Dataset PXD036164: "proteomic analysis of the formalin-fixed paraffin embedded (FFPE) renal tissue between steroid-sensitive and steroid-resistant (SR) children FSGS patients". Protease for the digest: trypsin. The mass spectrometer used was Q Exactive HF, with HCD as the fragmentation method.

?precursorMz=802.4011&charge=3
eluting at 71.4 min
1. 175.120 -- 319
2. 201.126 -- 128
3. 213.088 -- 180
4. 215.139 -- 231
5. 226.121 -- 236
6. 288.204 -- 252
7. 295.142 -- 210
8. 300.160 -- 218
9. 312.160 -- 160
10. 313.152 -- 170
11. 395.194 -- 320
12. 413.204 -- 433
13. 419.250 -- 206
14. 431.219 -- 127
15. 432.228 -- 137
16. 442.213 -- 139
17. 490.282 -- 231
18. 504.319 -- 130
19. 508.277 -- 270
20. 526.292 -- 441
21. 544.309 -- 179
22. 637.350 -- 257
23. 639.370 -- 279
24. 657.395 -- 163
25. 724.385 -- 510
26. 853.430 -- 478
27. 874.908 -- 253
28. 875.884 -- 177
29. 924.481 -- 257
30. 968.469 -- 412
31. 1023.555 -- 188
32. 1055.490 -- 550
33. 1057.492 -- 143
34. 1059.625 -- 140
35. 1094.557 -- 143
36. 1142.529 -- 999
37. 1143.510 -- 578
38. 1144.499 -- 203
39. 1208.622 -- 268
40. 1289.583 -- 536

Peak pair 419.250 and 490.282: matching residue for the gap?
For a gap of 71.032, the match is alanine (A), with residue mass 71.037.

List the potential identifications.
ETVTILPGASFFSSDESFAMIR (confidence 0.99)

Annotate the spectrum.
| m/z | ion |
|---|---|
| 175.120 | y1 |
| 201.126 | internal TV |
| 213.088 | b2-H2O |
| 215.139 | internal TI |
| 226.121 | internal PGA |
| 288.204 | y2 |
| 312.160 | b3-H2O |
| 313.152 | internal PGAS |
| 413.204 | b4-H2O |
| 419.250 | y3 |
| 431.219 | b4 |
| 490.282 | y4 |
| 526.292 | b5-H2O |
| 544.309 | b5 |
| 637.350 | y5 |
| 639.370 | b6-H2O |
| 657.395 | b6 |
| 724.385 | y6 |
| 853.430 | y7 |
| 874.908 | y16²⁺ |
| 968.469 | y8 |
| 1055.490 | y9 |
| 1142.529 | y10 |
| 1289.583 | y11 |

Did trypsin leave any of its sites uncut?
Missed sites: 0.